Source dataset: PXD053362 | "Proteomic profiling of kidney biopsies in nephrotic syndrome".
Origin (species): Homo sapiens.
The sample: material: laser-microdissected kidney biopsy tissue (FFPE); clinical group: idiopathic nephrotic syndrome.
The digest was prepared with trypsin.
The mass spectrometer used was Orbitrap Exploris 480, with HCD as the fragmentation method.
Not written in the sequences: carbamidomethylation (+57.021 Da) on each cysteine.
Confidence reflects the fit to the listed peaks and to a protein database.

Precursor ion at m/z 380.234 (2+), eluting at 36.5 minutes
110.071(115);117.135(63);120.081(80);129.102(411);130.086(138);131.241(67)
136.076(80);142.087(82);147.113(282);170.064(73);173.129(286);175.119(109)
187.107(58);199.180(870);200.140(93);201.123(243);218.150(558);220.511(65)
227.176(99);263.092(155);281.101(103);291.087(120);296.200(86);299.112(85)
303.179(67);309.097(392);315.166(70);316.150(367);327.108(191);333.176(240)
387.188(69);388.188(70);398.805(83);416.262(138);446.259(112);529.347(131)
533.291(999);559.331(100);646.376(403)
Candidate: IISLDAK, probability 0.99
Modified residues: none; Theoretical neutral mass: 758.4538 Da; Explained intensity: 65%; Neutral mass: 758.453 Da; Order taken from the database: none
Peaks accounted for: {"y1-18": 129.10, "y1-17": 130.09, "y1": 147.11, "a2": 199.18, "y2-18": 200.14, "y2-17": 201.12, "y2": 218.15, "b2": 227.18, "b3-18": 296.20, "y3-18": 315.17, "y3-17": 316.15, "y3": 333.18, "int SLDA": 387.19, "y4": 446.26, "y5": 533.29, "y6": 646.38}